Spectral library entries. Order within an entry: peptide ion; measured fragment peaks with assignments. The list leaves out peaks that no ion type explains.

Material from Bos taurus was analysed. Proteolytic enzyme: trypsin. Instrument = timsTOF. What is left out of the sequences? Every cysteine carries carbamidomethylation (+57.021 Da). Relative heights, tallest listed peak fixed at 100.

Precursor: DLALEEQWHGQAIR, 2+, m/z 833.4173
229.119 2.0 <b2>
300.157 4.4 <b3>
323.143 1.5 <int. HGQ>
359.236 1.6 <y3>
372.175 1.1 <int. LEE>
524.268 1.1 <b5-H2O>
542.279 3.5 <b5>
544.320 7.4 <y5>
553.776 1.2 <y9-H2O 2+>
562.781 1.3 <y9 2+>
675.335 1.0 <y11-NH3 2+>
681.379 9.9 <y6>
719.358 1.8 <y12 2+>
775.909 1.4 <y13 2+>
799.378 3.7 <b7>
824.429 1.0 <precursor-H2O 2+>
824.922 1.6 <precursor-NH3 2+>
850.422 1.1 <y7-NH3>
867.449 8.4 <y7>
995.509 5.4 <y8>
1122.517 1.4 <b9>
1124.556 2.3 <y9>
1125.557 2.7 <y9 M+1>
1253.587 1.1 <y10>
1254.601 1.8 <y10 M+1>
1366.691 7.0 <y11>
1665.828 100.0 <precursor>
How sure: near certain

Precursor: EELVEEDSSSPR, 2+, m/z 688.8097
231.097 10.9 <a2>
241.083 3.9 <b2-H2O>
259.092 10.6 <b2>
344.178 5.6 <a3>
354.166 4.1 <b3-H2O>
359.208 4.4 <y3>
372.180 14.0 <b3>
446.232 9.7 <y4>
471.239 5.3 <b4>
494.223 4.2 <y9-H2O 2+>
533.265 11.3 <y5>
582.267 3.6 <b5-H2O>
630.279 4.6 <y6-H2O>
648.291 24.7 <y6>
777.331 72.4 <y7>
888.355 24.0 <y8-H2O>
906.379 100.0 <y8>
1005.444 44.6 <y9>
1118.533 9.6 <y10>
1119.535 10.2 <y10 M+1>
How sure: near certain

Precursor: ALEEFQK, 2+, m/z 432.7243
258.150 8.8 <y2-NH3>
275.171 5.1 <y2>
314.172 6.1 <b3>
388.201 2.6 <y6-H2O 2+>
422.239 19.9 <y3>
533.267 4.9 <y4-H2O>
534.261 3.7 <y4-NH3>
551.278 32.1 <y4>
663.294 17.0 <y5-NH3>
680.318 100.0 <y5>
793.411 17.4 <y6>
How sure: near certain